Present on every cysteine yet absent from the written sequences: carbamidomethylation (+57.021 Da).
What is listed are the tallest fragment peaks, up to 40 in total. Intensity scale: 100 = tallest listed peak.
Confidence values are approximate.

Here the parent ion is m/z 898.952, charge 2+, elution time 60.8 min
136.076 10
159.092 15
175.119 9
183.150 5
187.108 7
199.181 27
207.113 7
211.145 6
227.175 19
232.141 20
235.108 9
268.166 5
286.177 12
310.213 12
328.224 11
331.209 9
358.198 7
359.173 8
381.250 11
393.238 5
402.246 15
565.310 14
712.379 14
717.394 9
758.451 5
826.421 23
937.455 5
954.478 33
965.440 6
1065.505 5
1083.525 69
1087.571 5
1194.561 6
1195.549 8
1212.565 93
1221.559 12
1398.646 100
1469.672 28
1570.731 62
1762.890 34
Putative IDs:
1. IITAWEEQNFYAVGR (confident)
PTMs: none | Formula: C83H121N21O24 | Calculated mass: 1795.8893 Da | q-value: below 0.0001 | Protein match: Lipoprotein (TPHV1_10068, A0A0B7GTU2) | Position in protein: 360-374
What each peak is: immonium Y at 136.076, immonium W at 159.092, y(1) at 175.119, a(2) at 199.181, int. YA-CO at 207.113, b(2) at 227.175, y(2) at 232.141, int. YA at 235.108, int. ITA-H2O at 268.166, int. ITA at 286.177, b(3)-H2O at 310.213, b(3) at 328.224, y(3) at 331.209, int. TAW at 359.173, b(4)-H2O at 381.250, y(4) at 402.246, y(5) at 565.310, y(6) at 712.379, y(7) at 826.421, y(8)-NH3 at 937.455, y(8) at 954.478, y(9)-H2O at 1065.505, y(9) at 1083.525, y(10)-H2O at 1194.561, y(10)-NH3 at 1195.549, y(10) at 1212.565, y(11) at 1398.646, y(12) at 1469.672, y(13) at 1570.731

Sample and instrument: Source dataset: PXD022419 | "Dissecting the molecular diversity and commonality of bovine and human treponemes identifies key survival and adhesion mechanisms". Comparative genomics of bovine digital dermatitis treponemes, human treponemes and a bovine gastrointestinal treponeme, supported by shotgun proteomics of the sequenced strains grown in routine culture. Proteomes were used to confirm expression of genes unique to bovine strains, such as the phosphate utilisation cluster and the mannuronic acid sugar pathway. Conditions of this sample: organism: Treponema phagedenis; material: cell pellet. Proteins were cut into peptides with trypsin. The instrument in this experiment was Q Exactive.